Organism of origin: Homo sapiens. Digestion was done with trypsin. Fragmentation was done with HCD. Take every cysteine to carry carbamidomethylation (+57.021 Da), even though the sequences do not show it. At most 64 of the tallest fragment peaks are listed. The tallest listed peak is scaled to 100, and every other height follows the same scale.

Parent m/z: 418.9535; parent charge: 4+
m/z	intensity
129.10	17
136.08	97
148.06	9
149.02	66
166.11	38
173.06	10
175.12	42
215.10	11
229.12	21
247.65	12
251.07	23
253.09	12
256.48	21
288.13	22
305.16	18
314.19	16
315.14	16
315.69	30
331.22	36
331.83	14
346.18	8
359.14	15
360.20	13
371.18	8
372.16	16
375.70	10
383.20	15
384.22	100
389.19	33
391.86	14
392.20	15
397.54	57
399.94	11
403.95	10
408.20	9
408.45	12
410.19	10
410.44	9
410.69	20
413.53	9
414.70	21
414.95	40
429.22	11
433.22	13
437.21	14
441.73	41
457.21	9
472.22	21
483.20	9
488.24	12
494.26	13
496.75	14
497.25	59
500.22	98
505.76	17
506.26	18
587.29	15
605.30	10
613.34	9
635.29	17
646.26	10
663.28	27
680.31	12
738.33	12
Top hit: [+43.0058]-DRGQYQDHAIDRR (confidence 99%)
Mods: carbamylation on the N-terminus
Precursor error: +1.4 ppm
Intensity explained: 65%
From protein: Scaffold attachment factor B2 (SAFB2, Q14151)
Location: 772-784
Protein's organism: Homo sapiens
Measured neutral mass: 1671.785 Da
Order not shown by the fragments: D1-R2, A9-D11
Marked peaks: 136.08 imm. Y, 166.11 y2^2, 175.12 y1, 229.12 int ID, 253.09 int DH, 256.48 y6^3, 314.19 y2-NH3, 315.14 b2, 315.69 y5^2, 331.22 y2, 372.16 b3, 375.70 y6-NH3^2, 384.22 y6^2, 391.86 y9^3, 392.20 y9^3 iso1, 414.70 parent-NH3^4, 414.95 parent-NH3^4 iso1, 429.22 y3-NH3, 433.22 y7-NH3^2, 437.21 int DHAI, 441.73 y7^2, 472.22 a4, 483.20 b4-NH3, 496.75 y8-H2O^2, 497.25 y8-NH3^2, 500.22 b4, 505.76 y8^2, 506.26 y8^2 iso1, 587.29 y9^2, 613.34 y5-NH3, 635.29 a5, 646.26 b5-NH3, 663.28 b5